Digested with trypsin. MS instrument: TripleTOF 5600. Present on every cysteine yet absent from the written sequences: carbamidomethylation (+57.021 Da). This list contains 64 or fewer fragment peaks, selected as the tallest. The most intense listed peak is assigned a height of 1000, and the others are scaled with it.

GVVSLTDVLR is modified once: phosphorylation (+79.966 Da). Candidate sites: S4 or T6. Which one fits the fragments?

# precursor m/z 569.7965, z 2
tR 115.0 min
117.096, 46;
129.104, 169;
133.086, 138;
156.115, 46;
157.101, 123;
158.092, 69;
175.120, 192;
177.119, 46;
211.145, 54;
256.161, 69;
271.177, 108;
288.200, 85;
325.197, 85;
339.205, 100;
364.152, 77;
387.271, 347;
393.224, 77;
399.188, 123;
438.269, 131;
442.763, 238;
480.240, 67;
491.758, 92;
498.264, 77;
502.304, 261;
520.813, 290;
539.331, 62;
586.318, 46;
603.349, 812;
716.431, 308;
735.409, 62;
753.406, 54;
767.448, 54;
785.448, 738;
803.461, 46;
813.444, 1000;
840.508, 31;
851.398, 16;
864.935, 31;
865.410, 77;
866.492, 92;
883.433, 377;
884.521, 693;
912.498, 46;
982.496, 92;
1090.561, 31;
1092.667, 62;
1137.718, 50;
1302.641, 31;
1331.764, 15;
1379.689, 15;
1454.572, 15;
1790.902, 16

So it is S4: GVVS(ph)LTDVLR. Localization to S4 is in line with y(5) at 603.349 and y(6) at 716.431; localization to T6 is not.

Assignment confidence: confident, 99%
Ion assignments:
ion	m/z
y(5)	603.35
y(7)-H3PO4	785.45
y(8)-H3PO4	884.52
y(7)	883.43
y(3)	387.27
y(6)	716.43
parent-H3PO4++	520.81
y(4)	502.30
y(8)-H3PO4++	442.76
y(1)	175.12
a(2)	129.10
b(5)-H3PO4	438.27
y(2)-NH3	271.18
y(8)++	491.76
b(9)-H3PO4	866.49
y(8)	982.50
y(2)	288.20
y(7)-H3PO4++	393.22
y(7)-H2O	865.41
y(1)-NH3	158.09
b(3)	256.16
b(8)-H3PO4	753.41
y(5)-NH3	586.32
b(8)	851.40